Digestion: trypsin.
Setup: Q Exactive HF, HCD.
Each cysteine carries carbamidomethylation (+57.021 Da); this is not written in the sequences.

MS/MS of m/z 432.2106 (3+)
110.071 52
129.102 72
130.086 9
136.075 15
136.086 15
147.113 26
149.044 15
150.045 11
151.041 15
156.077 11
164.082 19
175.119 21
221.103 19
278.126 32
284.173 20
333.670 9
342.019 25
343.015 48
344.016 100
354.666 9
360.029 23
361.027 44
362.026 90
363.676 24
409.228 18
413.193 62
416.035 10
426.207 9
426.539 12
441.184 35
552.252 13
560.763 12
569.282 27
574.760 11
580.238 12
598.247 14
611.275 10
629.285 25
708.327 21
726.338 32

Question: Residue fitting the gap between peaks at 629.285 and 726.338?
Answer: The difference is 97.053, which corresponds to proline (P), residue mass 97.053.

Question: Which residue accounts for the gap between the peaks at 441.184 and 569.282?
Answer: Subtraction gives 128.098, which matches the residue mass of lysine (K) (128.095).

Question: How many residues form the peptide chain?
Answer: A total of 11 residues.

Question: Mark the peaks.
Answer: y1-H2O+ at 129.102 | a4+ at 413.193 | H immonium at 110.071 | b4+ at 441.184 | y6+ at 726.338 | b3+ at 278.126 | b5+ at 569.282 | y1+ at 147.113 | y5+ at 629.285 | y6++ at 363.676 | y6-H2O+ at 708.327 | y2+ at 284.173 | b1+ at 164.082 | b2+ at 221.103 | a1+ at 136.086 | Y immonium at 136.075 | b5-NH3+ at 552.252 | int PTDEH at 580.238 | p-NH3+++ at 426.539 | b10++ at 574.760 | y5-H2O+ at 611.275 | p-H2O+++ at 426.207 | b6++ at 333.670 | y6-H2O++ at 354.666 | y1-NH3+ at 130.086

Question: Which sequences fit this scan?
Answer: [Delta:H(2)C(2)]-HGGYKPTDEHK
P(correct): 85%
Could also be: another sequence or form, 15%